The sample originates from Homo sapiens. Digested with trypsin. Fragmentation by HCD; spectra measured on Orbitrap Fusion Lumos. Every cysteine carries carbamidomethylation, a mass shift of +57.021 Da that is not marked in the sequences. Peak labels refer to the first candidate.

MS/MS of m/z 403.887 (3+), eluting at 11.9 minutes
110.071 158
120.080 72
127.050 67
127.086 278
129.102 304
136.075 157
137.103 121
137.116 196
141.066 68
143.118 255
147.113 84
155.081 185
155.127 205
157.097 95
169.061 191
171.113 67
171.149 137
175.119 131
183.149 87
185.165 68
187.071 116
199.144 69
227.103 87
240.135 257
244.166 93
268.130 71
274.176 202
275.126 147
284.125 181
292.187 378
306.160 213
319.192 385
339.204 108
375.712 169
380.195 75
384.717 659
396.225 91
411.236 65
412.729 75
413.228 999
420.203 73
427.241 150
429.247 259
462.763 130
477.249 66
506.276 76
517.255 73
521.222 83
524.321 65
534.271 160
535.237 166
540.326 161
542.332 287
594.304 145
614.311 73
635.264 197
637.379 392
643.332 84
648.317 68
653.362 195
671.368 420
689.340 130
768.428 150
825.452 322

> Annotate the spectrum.
110.071 imm. H, 127.086 internal GP-CO, 129.102 internal GV-CO, 137.116 y1-H2O, 155.081 internal GP, 155.127 y1, 157.097 internal GV, 169.061 b2-H2O, 171.149 internal VV-CO, 187.071 b2, 199.144 internal VV, 227.103 internal PE, 268.130 b3-H2O, 274.176 y2-H2O, 275.126 internal HH, 284.125 internal GPE, 292.187 y2, 375.712 y6-H2O++, 380.195 internal ELH, 384.717 y6++, 411.236 y3-H2O, 413.228 y7++, 429.247 y3, 462.763 y8++, 477.249 internal PELH, 517.255 internal ELHH, 524.321 y4-H2O, 542.332 y4, 614.311 internal PELHH, 653.362 y5-H2O, 768.428 y6, 825.452 y7

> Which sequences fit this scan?
EGVVGPELHHK[Label:13C(6)15N(2)] (prob. 99%)

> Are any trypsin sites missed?
The peptide contains none.

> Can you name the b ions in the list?
b2.

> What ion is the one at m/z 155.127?
The peak at m/z 155.127 is y1: the last residue (K), charge 1+.